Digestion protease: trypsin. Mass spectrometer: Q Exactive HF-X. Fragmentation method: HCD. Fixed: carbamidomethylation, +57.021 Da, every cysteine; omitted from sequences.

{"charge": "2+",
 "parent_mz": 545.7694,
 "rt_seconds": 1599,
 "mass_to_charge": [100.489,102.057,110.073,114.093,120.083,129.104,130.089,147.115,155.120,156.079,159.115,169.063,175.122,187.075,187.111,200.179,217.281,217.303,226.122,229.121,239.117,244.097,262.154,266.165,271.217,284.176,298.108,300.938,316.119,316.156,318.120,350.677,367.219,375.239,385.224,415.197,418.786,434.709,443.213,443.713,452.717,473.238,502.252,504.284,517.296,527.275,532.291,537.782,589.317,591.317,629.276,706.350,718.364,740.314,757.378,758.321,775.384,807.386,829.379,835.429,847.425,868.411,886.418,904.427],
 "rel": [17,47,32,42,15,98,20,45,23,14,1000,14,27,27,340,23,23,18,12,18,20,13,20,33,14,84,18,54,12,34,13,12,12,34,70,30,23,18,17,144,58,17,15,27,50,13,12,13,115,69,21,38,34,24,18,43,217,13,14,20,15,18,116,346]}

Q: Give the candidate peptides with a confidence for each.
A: SVEGEGFTHK
Reliability: 0.99

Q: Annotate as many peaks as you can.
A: 102.057: imm(E) | 110.073: imm(H) | 120.083: imm(F) | 129.104: y1-H2O | 130.089: y1-NH3 | 147.115: y1 | 159.115: a2 | 169.063: EG-H2O internal | 187.075: EG internal | 187.111: b2 | 229.121: VE internal | 239.117: TH internal | 244.097: GEG internal | 266.165: y2-H2O | 284.176: y2 | 298.108: EGE-H2O internal | 316.119: EGE internal | 316.156: b3 | 350.677: y6-H2O^2 | 385.224: y3 | 443.713: y8-H2O^2 | 452.717: y8^2 | 502.252: y9^2 | 532.291: y4 | 589.317: y5 | 718.364: y6 | 757.378: y7-H2O | 775.384: y7 | 886.418: y8-H2O | 904.427: y8